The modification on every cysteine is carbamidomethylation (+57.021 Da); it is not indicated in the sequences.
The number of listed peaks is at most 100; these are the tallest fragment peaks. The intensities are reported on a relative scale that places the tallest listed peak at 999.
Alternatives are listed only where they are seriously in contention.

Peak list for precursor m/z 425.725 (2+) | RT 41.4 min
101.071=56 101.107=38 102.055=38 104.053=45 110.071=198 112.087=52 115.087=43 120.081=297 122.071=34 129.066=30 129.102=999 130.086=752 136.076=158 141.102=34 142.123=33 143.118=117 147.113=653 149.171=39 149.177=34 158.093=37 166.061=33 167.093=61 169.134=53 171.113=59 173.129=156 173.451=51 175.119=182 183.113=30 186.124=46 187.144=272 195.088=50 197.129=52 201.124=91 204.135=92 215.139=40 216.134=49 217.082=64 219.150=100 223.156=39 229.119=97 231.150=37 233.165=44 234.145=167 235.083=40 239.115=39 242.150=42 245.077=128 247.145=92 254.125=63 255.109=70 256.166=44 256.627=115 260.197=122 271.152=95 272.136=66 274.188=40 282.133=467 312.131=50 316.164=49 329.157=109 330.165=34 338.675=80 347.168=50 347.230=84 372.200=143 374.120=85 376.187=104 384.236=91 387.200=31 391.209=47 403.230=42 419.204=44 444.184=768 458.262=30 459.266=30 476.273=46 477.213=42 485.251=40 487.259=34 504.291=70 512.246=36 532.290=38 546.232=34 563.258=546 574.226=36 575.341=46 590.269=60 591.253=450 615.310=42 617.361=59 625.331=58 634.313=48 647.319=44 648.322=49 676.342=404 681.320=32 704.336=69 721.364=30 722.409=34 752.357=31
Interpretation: GDRDFLK [fairly confident]
Mods: none
Chemical formula: C37H59N11O12
Calculated monoisotopic mass: 849.4345 Da
Intensity explained: 49%
Observed mass: 849.435 Da
Order taken from the database: G1-R3
Peak identities:
101.11 imm. K
112.09 imm. R-NH3
120.08 imm. F
129.10 y1-H2O
130.09 y1-NH3
147.11 y1
260.20 y2
312.13 b3-NH3
329.16 b3
376.19 int DFL
419.20 int RDF
444.18 b4
532.29 int RDFL
563.26 a5
574.23 b5-NH3
591.25 b5
676.34 a6
704.34 b6
Likely co-fragmented peptide: KFVEISK [z=2] - y2 234.15, y3 347.23, y4 476.27, y5 575.34, y6 722.41

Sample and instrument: The sample under study is from Fusobacterium nucleatum subsp. nucleatum ATCC 23726. Experimental condition: strain: ATCC 23726; material: cells; genome: NZ_CP028109.1. Digested with trypsin. Instrument: Orbitrap Fusion, HCD.